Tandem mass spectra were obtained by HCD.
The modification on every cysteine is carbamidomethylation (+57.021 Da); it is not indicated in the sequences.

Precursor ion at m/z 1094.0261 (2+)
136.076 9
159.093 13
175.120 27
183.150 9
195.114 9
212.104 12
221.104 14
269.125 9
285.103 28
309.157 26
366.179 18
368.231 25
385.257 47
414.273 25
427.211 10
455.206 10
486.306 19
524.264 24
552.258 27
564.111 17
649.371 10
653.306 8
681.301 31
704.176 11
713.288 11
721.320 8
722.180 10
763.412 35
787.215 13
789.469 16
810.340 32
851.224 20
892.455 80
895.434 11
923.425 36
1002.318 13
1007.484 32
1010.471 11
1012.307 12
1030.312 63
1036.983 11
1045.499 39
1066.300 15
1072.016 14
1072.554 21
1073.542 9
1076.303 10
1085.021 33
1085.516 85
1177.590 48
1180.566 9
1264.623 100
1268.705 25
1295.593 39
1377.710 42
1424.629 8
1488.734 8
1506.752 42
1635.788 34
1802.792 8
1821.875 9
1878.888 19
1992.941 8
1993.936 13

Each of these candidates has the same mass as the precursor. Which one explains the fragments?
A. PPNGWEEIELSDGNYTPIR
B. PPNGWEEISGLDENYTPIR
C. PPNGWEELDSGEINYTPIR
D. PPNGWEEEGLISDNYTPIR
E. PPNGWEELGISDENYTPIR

B = PPNGWEEISGLDENYTPIR. Matched fragment ions of the b and y series: 22 for A, 28 for B, 22 for C, 20 for D and 26 for E.

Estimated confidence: 99%
Peak annotations: 175.120 (y1), 385.257 (y3), 486.306 (y4), 649.371 (y5), 763.412 (y6), 892.455 (y7), 1007.484 (y8), 1177.590 (y10), 1264.623 (y11), 1377.710 (y12), 1506.752 (y13), 1635.788 (y14), 1821.875 (y15), 1878.888 (y16), 1992.941 (y17), 1045.499 (y18 2+), 195.114 (b2), 309.157 (b3), 366.179 (b4), 552.258 (b5), 681.301 (b6), 810.340 (b7), 923.425 (b8), 1010.471 (b9), 1180.566 (b11), 1295.593 (b12), 1424.629 (b13), 1802.792 (b16), 368.231 (y3-NH3), 1488.734 (y13-H2O), 1036.983 (y18-NH3 2+), 524.264 (a5), 653.306 (a6), 895.434 (a8), 1085.021 (precursor-H2O 2+), 1085.516 (precursor-NH3 2+), 212.104 (PN internal), 269.125 (PNG internal), 455.206 (PNGW internal), 713.288 (PNGWEE internal), 136.076 (Imm-Y), 159.093 (Imm-W), 1993.936 (y17 isotope)